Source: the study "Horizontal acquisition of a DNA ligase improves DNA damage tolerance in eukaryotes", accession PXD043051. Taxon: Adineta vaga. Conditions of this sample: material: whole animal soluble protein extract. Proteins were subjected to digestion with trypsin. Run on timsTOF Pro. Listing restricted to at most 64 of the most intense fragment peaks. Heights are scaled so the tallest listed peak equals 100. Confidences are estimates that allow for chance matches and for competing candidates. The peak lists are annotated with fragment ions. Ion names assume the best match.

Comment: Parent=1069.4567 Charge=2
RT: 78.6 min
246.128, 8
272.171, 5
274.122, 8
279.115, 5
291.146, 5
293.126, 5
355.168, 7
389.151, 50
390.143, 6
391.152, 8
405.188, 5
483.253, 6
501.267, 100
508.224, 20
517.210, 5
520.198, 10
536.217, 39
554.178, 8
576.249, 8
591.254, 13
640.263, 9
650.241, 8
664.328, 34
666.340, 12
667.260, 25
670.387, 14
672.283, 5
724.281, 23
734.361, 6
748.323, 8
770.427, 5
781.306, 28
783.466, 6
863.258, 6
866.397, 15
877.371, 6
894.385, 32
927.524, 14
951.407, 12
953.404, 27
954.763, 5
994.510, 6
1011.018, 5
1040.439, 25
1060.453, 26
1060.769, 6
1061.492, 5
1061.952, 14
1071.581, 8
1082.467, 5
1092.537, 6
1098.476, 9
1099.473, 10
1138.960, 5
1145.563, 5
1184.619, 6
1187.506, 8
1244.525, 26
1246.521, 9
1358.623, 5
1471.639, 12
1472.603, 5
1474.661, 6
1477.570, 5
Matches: unassigned